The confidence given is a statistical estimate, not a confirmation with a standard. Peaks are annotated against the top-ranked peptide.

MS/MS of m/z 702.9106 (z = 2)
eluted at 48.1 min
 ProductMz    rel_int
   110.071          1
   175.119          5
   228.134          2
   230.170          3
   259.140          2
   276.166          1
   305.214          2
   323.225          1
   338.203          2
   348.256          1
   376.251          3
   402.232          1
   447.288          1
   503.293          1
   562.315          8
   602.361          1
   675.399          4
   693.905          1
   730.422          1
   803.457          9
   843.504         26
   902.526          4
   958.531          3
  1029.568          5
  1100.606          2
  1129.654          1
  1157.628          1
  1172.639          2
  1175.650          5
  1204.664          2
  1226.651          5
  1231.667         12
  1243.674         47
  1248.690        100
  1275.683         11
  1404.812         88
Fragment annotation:
- y1+ +R, 175.119
- y2+ +T, 276.166
- y4+ +QV, 503.293
- y5+ +V, 602.361
- y6+ +Q, 730.422
- y7+ +L, 843.504
- y8+ +D, 958.531
- y9+ +A, 1029.568
- b1+ +[+304.2071]-A, 376.251
- b2+ +A, 447.288
- b3+ +D, 562.315
- b4+ +L, 675.399
- b5+ +Q, 803.457
- b6+ +V, 902.526
- b8+ +QV, 1129.654
- y2-NH3+, 259.140
- a1+, 348.256
- parent-H2O++, 693.905
- parent+, 1404.812
- whole tag, 305.214
Top candidate: [+304.2071]-AADLQVQVTR (0.99)
Mods: a TMTpro tag on the N-terminus
Chemical formula: C54[13C]7H106N16[15N]2O19
Monoisotopic mass: 1403.8057 Da
Precursor mass error: +0.7 ppm
Explained intensity: 46%
Backbone bonds with an ion: 8 of 9
From protein: Branched-chain-amino-acid aminotransferase, mitochondrial (Bcat2, O35854)
Organism: Rattus norvegicus
Neutral mass: 1403.807 Da

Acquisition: Taxon: Rattus norvegicus. Conditions of this sample: material: hippocampus; time: young adult (8 weeks old at start); tmt mix: ethanol gavage and water gavage rats; fraction: 22. Proteins were proteolysed with trypsin. Spectrometer: Q Exactive HF.